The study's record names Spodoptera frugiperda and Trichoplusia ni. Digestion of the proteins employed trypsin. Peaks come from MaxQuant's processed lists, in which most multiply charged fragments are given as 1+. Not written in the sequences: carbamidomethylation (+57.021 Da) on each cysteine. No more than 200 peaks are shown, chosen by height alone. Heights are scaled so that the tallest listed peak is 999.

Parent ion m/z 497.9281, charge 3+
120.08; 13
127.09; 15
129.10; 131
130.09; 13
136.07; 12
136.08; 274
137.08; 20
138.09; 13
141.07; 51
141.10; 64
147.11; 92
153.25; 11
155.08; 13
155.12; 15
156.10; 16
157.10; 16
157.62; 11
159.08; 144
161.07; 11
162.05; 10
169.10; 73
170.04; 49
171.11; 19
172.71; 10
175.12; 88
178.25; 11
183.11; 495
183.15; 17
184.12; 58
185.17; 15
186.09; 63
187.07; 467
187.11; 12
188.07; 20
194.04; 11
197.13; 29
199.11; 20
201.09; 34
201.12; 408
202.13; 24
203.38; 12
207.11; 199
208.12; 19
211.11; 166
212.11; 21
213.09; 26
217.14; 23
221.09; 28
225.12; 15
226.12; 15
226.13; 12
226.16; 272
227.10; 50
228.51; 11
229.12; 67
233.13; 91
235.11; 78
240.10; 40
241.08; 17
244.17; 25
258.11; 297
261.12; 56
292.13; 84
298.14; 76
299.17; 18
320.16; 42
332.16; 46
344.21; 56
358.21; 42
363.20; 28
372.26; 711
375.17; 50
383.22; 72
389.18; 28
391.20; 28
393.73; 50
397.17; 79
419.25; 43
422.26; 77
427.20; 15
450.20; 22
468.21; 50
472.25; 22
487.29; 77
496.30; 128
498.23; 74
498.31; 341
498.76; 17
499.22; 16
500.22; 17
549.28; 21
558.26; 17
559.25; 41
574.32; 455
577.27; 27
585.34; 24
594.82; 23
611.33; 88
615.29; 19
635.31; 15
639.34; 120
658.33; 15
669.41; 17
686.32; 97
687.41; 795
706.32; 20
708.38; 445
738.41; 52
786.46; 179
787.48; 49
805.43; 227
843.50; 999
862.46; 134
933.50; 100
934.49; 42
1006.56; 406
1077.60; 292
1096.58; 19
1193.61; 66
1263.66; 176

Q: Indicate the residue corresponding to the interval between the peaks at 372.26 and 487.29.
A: The interval measures 115.03 and matches aspartate (D), residue mass 115.03.

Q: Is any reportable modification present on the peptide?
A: No, none to report.

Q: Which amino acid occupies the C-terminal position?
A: K (lysine).

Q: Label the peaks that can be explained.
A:
y1 +K: 147.11
y3 +PK: 372.26
y4 +D: 487.29
y5 +S: 574.32
y6 +L: 687.41
y6^2+: 344.21
y8 +GV: 843.50
y8^2+: 422.26
y9 +Y: 1006.56
y10 +A: 1077.60
y12 +GE: 1263.66
b2 +EV: 229.12
y1-18: 129.10
y1-17: 130.09
y11-18^2+: 594.82
b2-18: 211.11
b4-18: 397.17
b5-18: 468.21
a2: 201.12
int(VG): 157.10
int(GE-28): 159.08
int(GE): 187.07
int(EA): 201.09
int(AY-28): 207.11
int(DP): 213.09
int(YG): 221.09
int(PK): 226.16
int(AY): 235.11
int(GEA-18): 240.10
int(GEA): 258.11
int(AYG): 292.13
int(YGV): 320.16
int(AYGV): 391.20
immonium Y: 136.08
immonium Y 13C: 137.08
int(GE) 13C: 188.07
a2 13C: 202.13
int(AY-28) 13C: 208.12
b2-18 13C: 212.11

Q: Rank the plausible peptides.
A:
#1 EVGEAYGVLSDPKK [near certain]

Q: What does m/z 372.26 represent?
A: What appears at m/z 372.26 is y3, namely the last 3 residues (PKK), charge 1+.

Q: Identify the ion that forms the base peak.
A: The ion y8 accounts for m/z 843.50: the last 8 residues (GVLSDPKK), charge 1+.